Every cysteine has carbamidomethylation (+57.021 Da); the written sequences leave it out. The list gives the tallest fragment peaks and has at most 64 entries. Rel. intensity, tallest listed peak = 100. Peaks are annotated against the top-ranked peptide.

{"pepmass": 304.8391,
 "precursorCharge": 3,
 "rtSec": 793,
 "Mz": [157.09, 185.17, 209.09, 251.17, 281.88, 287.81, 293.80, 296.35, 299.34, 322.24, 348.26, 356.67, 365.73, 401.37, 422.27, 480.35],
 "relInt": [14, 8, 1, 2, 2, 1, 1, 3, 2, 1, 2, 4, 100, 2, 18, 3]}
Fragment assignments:
| m/z | ion |
|---|---|
| 185.17 | y1 +R[Label:13C(6)15N(4)] |
| 281.88 | y2 +P |
| 365.73 | b3 +AQR[Label:13C(6)15N(4)] |
Ranked matches:
* AQR[Label:13C(6)15N(4)]QHPR[Label:13C(6)15N(4)] (confidence 75%)
Measured neutral mass: 911.495 Da

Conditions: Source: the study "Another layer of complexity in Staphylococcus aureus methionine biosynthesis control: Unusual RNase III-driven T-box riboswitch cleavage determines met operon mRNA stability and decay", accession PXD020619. The sample was obtained from Staphylococcus aureus subsp. aureus str. Newman. Protease used: trypsin. MS2 fragmentation method: CID. The fragment scans are low resolution (about ±0.5 m/z).